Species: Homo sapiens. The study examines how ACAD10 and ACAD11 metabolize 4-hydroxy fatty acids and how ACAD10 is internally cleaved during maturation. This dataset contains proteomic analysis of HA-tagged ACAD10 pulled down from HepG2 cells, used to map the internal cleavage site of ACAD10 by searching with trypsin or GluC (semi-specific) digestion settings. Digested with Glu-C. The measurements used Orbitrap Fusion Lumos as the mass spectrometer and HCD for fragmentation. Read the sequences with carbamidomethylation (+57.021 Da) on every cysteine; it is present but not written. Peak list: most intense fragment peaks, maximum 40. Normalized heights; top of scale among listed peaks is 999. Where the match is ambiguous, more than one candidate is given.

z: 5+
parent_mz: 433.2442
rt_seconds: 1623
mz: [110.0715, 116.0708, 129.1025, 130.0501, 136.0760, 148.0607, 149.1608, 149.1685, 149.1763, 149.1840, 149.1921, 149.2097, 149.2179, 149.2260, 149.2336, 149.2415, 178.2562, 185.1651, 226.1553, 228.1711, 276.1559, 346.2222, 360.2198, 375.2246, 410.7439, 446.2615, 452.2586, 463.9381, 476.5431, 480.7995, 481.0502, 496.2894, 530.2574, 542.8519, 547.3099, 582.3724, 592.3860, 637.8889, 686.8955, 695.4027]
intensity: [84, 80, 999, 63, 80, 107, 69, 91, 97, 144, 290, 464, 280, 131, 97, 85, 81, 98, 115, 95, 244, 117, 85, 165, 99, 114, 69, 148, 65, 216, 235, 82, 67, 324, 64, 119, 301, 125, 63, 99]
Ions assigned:
- Imm-H, 110.0715
- y1-H2O, 130.0501
- y1, 148.0607
- y2, 276.1559
- b7^2, 360.2198
- y3, 375.2246
- b8^2, 410.7439
- y4, 446.2615
- b5-NH3, 452.2586
- b13^3, 463.9381
- b14^3, 496.2894
- y5, 547.3099
- b6, 582.3724
- b12^2, 637.8889
- b13-NH3^2, 686.8955
- b13^2, 695.4027
Possible identities: {"AARLGIHTIKVNDPETAVKE": "99%"}
Mods: none | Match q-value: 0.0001 | Source protein: Acyl-CoA dehydrogenase family member 10 (ACAD10, Q6JQN1) | Protein positions: 221-240 | Species: Homo sapiens | Measured neutral mass: 2161.185 Da